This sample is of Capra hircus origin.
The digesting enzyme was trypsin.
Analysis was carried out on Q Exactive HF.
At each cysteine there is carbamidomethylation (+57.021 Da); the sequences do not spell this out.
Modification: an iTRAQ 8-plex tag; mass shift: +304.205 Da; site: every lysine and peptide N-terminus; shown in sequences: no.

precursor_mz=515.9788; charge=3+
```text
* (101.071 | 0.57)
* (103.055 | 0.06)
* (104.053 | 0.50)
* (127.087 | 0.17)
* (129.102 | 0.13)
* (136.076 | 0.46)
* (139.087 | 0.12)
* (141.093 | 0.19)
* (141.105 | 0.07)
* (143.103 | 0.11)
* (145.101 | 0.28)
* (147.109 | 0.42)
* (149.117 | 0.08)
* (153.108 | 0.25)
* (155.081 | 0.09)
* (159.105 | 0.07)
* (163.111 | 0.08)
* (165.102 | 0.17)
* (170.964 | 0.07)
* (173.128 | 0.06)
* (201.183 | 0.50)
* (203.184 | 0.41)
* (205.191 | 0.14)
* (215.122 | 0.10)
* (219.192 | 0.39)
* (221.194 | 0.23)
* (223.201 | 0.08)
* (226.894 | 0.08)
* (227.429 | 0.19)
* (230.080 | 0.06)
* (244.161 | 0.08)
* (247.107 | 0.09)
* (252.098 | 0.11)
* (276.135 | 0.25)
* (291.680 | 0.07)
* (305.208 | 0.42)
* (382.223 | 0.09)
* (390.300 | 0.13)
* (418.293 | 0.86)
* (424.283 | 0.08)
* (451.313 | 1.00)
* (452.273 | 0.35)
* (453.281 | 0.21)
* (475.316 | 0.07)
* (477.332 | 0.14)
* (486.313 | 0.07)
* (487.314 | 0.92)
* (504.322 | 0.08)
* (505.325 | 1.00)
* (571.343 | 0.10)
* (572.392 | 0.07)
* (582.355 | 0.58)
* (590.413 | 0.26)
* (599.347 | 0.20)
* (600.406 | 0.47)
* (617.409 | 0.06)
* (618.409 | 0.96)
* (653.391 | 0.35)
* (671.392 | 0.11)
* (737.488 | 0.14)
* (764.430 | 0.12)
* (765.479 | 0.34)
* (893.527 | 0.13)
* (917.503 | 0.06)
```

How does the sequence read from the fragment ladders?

A neutral mass of 1544.915 Da follows from the precursor at m/z 515.9788 with charge 3+.

Series: y; read from: C-terminus; start: water plus a proton (19.018):
y1 451.313: +432.295 = K(+304.21)
y2 582.355: +131.042 = M
y3 653.391: +71.036 = A
From the end of the y ladder to the whole peptide (MH+): 892.53 = a gap (residues unknown)

The b series goes from the N-terminus, and its starting value is a proton (1.007):
b1 418.293: +417.286 = L/I with the terminal +304.21
b2 505.325: +87.032 = S
b3 618.409: +113.084 = L/I
b4 765.479: +147.070 = F
b5 893.527: +128.048 = Q
Step from the final b ion to the whole peptide (MH+ - H2O): 634.38 = a gap (residues unknown)

The peptide matched here is ISLFQAMK; its mass is calculated as 1544.921 Da. Telling L from I takes more than these masses.

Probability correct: 99%
Assigned peaks: 101.071 is Imm-Q; 104.053 is Imm-M; 291.680 is y2++; 305.208 is intact tag; 390.300 is a1; 418.293 is b1; 451.313 is y1; 477.332 is a2; 487.314 is b2-H2O; 505.325 is b2; 582.355 is y2; 590.413 is a3; 618.409 is b3; 653.391 is y3; 765.479 is b4; 893.527 is b5